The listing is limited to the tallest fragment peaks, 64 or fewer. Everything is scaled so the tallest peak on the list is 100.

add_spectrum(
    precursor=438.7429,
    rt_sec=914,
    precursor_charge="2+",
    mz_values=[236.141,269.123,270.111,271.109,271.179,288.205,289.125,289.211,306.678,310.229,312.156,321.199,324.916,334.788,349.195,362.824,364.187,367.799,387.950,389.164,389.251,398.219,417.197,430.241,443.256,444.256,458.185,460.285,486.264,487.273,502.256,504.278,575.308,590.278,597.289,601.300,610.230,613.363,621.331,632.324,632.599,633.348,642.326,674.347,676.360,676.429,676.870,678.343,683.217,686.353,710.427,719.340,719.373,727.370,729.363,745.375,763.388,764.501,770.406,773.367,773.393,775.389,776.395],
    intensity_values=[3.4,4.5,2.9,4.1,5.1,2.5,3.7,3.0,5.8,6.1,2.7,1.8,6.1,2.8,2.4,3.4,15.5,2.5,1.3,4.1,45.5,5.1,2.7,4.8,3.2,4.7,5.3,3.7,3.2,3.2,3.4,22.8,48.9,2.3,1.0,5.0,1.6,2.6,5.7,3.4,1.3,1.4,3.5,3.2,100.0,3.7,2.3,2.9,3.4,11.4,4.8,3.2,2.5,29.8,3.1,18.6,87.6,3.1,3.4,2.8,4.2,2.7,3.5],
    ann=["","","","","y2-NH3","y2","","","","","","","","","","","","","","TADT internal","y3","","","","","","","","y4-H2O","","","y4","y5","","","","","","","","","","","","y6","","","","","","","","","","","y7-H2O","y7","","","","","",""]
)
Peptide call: LSTADTIR
Estimated confidence: very high, 99%
Alternative assignments: none in contention
Modifications: none | Chemical formula: C36H65N11O14 | Monoisotopic mass: 875.4712 Da | Error: +0.0 ppm | Intensity explained: 60% | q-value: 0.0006 | Protein: GTPase Der (der, A0A0H3CA55) | Protein positions: 249-256 | Precursor neutral mass: 875.471 Da | Order not fixed by the main ion series: I7-R8

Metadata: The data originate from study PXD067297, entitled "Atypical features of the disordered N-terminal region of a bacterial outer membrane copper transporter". Sample organism: Caulobacter vibrioides NA1000. Sample conditions: strain: NA1000; medium: PYE. Protease used: trypsin. MS/MS acquired on timsTOF Pro.